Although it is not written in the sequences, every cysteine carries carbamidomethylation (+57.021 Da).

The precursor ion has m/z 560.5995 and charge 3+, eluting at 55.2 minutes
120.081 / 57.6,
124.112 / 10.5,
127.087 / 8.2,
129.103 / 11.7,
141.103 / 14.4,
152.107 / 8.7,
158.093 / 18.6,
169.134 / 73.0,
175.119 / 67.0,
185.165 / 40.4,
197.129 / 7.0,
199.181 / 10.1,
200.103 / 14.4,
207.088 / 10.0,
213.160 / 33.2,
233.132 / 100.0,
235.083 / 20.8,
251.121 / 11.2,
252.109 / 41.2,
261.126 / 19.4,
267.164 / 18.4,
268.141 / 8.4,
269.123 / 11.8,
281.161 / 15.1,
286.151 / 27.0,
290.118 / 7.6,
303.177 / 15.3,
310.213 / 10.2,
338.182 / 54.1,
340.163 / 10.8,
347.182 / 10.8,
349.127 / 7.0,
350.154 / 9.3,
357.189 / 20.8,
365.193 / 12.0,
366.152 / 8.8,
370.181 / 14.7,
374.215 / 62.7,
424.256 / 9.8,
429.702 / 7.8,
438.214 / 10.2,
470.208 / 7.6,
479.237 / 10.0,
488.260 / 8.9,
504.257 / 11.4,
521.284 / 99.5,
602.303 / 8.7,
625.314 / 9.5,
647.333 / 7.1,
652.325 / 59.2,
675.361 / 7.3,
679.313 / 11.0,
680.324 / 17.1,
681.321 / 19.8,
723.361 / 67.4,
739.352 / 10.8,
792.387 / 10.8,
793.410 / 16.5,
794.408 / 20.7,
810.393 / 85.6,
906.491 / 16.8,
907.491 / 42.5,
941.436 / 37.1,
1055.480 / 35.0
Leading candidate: M(+15.99)IINHNMSAMFAQR (0.99)
Formula: C70H114N22O20S3 | Theoretical neutral mass: 1678.7742 Da | Mass error: +1.5 ppm | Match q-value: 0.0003 | Precursor neutral mass: 1678.777 Da | Order not fixed by the main ion series: M1-I2, F11-A12
Peak identities: a2 = 233.132; y4 = 521.284; y7 = 810.393; y6 = 723.361; y1 = 175.119; b3 = 374.215; y5 = 652.325; imm F = 120.081; internal NH = 252.109; y8 = 941.436; y9 = 1055.480; y2-NH3 = 286.151; y3-NH3 = 357.189; b2 = 261.126; y1-NH3 = 158.093; y2 = 303.177; b6^2+ = 370.181; internal AQ = 200.103; internal INH = 365.193; y4-NH3 = 504.257; b6 = 739.352; y7-H2O = 792.387; b3-CH4SO = 310.213; internal INHN = 479.237; b4-CH4SO = 424.256; b5 = 625.314; internal AMF = 350.154; b4 = 488.260; internal NHN = 366.152; b8-H2O^2+ = 470.208; internal MSA = 290.118; b6-CH4SO = 675.361; b2-CH4SO = 197.129

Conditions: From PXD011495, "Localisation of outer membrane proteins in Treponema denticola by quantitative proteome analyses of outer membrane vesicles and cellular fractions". The sample was sourced from Treponema denticola ATCC 35405. Experimental condition: strain: ATCC 35405. Enzyme used for proteolysis: trypsin. Which instrument and fragmentation? Q Exactive and HCD.